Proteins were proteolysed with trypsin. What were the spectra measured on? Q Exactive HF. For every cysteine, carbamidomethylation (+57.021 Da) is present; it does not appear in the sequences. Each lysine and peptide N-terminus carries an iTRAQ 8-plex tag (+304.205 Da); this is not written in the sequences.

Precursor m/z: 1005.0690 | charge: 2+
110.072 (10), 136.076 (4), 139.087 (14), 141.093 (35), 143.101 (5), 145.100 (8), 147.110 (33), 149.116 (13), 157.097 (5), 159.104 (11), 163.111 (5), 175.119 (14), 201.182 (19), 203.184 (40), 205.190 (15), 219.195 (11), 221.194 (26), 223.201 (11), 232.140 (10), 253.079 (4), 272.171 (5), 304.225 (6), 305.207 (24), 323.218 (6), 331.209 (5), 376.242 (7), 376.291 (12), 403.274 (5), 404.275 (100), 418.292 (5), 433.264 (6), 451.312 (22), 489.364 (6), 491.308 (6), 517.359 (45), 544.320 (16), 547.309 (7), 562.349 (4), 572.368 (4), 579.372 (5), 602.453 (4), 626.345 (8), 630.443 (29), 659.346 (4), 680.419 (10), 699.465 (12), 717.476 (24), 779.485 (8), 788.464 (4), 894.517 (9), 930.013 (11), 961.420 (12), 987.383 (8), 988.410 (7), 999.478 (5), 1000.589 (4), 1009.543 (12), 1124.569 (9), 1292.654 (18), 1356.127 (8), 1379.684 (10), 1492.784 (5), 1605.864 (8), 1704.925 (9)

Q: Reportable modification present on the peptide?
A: Yes, the peptide is modified: deamidation on N7.

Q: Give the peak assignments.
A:
376.291,a1
404.275,b1
451.312,y1
489.364,a2
517.359,b2
562.349,y2-NH3
579.372,y2
602.453,a3
630.443,b3
680.419,y3
699.465,b4-H2O
717.476,b4
779.485,y4
894.517,y5
1000.589,b7
1009.543,y6
1124.569,y7
1292.654,y9
1379.684,y10
1492.784,y11
1605.864,y12

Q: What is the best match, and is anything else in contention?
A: VILSPAN[Deamidated]DDVTQK
Assignment confidence: 99%